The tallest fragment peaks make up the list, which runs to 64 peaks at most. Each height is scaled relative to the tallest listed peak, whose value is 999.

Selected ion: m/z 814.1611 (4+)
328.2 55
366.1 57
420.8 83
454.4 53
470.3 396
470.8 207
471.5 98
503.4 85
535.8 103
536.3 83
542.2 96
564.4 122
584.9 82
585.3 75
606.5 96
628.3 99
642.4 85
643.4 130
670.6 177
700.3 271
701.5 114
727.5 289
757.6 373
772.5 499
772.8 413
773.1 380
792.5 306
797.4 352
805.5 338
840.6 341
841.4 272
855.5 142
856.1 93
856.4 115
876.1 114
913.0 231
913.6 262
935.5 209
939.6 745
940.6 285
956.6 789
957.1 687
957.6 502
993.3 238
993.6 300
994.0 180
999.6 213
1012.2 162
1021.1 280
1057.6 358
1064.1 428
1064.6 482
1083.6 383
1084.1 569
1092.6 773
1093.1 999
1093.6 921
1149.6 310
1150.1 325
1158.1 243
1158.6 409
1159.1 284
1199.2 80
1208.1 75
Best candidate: MQSPLLGLVMGSQSDWETLQAAAEHLEALK
Estimated confidence: probable
Runners-up: -
Mods: none
Theoretical neutral mass: 3252.6159 Da
Mass error: -0.2 ppm
Cleavages seen: 8 of 29
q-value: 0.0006
Taxon: Acidithiobacillus caldus
Residues the ladder does not order: M1-G7, S12-Q13, W16-K30
Peak identities:
642.4	a6+
727.5	b7+
772.8	b15++
805.5	y22+++
840.6	b8+
855.5	y15++
913.0	y16++
939.6	b9+
940.6	b9+ isotope
956.6	y17++
1064.1	y19++
1092.6	y20++
1158.1	y21++

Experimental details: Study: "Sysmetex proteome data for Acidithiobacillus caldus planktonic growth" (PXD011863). The sample comes from Acidithiobacillus caldus. Sample conditions: material: planktonic cells. Digested with trypsin. Data were collected on LTQ Orbitrap Elite. Low-resolution MS/MS; allow 0.5 m/z on fragment masses.